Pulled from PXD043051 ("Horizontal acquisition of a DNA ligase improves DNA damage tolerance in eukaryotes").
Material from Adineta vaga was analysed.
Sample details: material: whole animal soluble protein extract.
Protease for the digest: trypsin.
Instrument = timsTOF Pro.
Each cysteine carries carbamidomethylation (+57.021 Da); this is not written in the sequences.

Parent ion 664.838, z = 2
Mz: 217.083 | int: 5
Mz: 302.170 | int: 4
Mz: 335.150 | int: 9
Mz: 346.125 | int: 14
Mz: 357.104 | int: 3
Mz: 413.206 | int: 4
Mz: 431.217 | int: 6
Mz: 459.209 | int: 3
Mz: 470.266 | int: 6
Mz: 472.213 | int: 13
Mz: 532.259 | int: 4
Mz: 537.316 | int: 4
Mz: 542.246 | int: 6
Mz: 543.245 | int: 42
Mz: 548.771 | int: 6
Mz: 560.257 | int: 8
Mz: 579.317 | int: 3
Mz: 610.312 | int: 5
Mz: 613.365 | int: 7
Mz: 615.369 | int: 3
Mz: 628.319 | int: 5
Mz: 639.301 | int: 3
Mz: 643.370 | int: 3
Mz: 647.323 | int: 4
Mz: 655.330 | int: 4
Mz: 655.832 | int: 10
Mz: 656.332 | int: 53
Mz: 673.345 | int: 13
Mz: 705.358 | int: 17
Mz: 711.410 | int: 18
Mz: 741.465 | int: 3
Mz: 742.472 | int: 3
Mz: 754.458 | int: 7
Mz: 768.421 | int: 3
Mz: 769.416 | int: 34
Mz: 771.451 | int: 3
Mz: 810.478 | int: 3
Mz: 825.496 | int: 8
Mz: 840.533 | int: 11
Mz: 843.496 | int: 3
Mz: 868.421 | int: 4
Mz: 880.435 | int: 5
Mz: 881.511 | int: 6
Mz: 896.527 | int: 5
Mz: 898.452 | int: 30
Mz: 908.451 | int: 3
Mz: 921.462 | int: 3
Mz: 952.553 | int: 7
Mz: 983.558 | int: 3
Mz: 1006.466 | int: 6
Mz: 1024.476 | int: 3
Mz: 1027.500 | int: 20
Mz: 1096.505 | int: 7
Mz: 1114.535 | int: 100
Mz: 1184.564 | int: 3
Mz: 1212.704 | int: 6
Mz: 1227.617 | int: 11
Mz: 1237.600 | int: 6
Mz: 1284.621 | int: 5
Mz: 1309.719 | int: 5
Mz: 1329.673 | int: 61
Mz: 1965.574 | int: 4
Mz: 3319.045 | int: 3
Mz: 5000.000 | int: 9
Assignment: TLTDELLAHCR
Certainty: secure, 99%
Other candidates: -
Elemental formula: C55H93N17O19S | Calculated monoisotopic mass: 1327.6554 Da | Share of listed intensity explained: 56% | Bonds covered: 8 of 10 | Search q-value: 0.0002 | Precursor neutral mass: 1327.661 Da
Assignments: {"217.083": "int. TD", "335.150": "y(2)", "346.125": "int. TDE", "413.206": "b(4)-18", "431.217": "b(4)", "459.209": "int. LTDE", "472.213": "y(3)", "532.259": "a(5)", "542.246": "b(5)-18", "543.245": "y(4)", "548.771": "y(9)-18^2", "560.257": "b(5)", "639.301": "y(5)-17", "655.330": "b(6)-18", "655.832": "precursor-18^2", "656.332": "y(5)", "673.345": "b(6)", "768.421": "b(7)-18", "769.416": "y(6)", "898.452": "y(7)", "1114.535": "y(9)", "1227.617": "y(10)"}